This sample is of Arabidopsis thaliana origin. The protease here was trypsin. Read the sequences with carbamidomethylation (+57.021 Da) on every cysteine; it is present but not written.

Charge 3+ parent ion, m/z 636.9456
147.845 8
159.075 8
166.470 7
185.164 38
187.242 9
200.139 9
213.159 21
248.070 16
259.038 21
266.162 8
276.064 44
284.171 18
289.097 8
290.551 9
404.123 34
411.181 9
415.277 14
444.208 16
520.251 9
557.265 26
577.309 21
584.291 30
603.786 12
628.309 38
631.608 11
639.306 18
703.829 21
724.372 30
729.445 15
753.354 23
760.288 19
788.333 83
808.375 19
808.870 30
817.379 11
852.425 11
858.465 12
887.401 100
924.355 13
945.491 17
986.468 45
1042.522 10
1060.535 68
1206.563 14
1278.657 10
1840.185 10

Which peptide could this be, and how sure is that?
DCQVEAGYVVCAGSEHK
Probability: 99%

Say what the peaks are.
- a2, 248.070
- y2-18, 266.162
- b2, 276.064
- y2, 284.171
- internal-CQ, 289.097
- b3, 404.123
- y8^2, 444.208
- y5, 557.265
- y11^2, 603.786
- y6, 628.309
- y12^2, 639.306
- y13^2, 703.829
- y14^2, 753.354
- b7, 760.288
- y7, 788.333
- y15-18^2, 808.375
- y15-17^2, 808.870
- y15^2, 817.379
- y8, 887.401
- y9, 986.468
- y11, 1206.563